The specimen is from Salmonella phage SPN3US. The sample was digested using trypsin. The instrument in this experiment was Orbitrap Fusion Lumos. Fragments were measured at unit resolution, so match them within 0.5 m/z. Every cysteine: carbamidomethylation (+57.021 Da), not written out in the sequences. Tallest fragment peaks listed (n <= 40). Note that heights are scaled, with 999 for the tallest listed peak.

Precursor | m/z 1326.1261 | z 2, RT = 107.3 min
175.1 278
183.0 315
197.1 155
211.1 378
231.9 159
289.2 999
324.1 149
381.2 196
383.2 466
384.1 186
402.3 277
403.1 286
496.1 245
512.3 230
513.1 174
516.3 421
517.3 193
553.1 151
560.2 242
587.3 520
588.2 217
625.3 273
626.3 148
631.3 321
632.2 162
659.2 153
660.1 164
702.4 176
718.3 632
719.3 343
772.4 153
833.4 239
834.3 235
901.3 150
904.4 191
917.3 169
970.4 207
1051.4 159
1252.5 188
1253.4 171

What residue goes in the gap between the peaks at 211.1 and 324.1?
The separation is 113.0, consistent with leucine or isoleucine (L/I) at residue mass 113.1.

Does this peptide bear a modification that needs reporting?
Negative.

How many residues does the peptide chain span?
The peptide has 24 residues.

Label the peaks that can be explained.
y(1) (175.1), a(2) (183.0), b(2) (211.1), y(3) (289.2), b(3) (324.1), b(4) (381.2), y(4) (402.3), y(5) (516.3), y(5) iso1 (517.3), y(6) (587.3), y(6) iso1 (588.2), b(6) (625.3), b(6) iso1 (626.3), y(7) (718.3), y(7) iso1 (719.3), b(7) (772.4), y(8) (833.4), y(9) (904.4), y(10) (1051.4), y(12) (1252.5), y(12) iso1 (1253.4)

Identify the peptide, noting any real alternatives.
#1 LPLGDEFQEQLESNFADMANIGGR	99%

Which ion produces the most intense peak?
m/z 289.2, ion y(3), the last 3 residues (GGR), charge 1+.